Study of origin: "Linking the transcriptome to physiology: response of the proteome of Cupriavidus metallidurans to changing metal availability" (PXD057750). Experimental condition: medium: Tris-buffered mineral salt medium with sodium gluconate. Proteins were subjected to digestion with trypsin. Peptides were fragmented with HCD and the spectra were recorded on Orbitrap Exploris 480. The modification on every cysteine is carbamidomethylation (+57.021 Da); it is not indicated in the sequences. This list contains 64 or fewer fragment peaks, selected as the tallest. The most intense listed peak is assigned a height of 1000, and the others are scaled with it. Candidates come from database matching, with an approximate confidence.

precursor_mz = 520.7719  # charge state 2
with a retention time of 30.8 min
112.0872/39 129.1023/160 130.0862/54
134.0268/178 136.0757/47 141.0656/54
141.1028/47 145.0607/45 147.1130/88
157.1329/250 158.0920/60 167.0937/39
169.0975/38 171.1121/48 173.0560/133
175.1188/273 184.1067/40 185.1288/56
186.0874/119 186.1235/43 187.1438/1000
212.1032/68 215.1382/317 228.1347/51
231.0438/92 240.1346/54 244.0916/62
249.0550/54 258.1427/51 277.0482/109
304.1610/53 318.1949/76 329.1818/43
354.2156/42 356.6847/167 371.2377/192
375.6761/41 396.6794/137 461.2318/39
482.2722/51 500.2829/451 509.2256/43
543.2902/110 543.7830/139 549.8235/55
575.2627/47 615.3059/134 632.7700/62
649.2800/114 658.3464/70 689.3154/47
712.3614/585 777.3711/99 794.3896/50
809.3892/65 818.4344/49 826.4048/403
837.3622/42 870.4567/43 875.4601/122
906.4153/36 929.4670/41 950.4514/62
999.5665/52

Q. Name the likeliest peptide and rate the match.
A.
- TLNPDEPVR - 99%

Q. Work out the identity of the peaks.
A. 187.1438 [a(2)], 712.3614 [y(6)], 500.2829 [y(4)], 826.4048 [y(7)], 215.1382 [b(2)], 175.1188 [y(1)], 371.2377 [y(3)], 356.6847 [y(6)++], 615.3059 [y(5)], 212.1032 [internal NP], 158.0920 [y(1)-NH3], 482.2722 [y(4)-H2O], 228.1347 [internal LN], 329.1818 [b(3)], 354.2156 [y(3)-NH3], 184.1067 [internal NP-CO], 112.0872 [imm R-NH3]

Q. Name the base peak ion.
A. At m/z 187.1438 the ion is a(2), which denotes the first 2 residues (TL), charge 1+, minus CO.

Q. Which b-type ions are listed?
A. b2 and b3.

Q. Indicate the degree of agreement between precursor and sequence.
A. By calculation the m/z is 520.7722, which means an error of -0.6 ppm.

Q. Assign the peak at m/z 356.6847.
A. Identity of m/z 356.6847: y(6)++ - the last 6 residues (PDEPVR), charge 2+.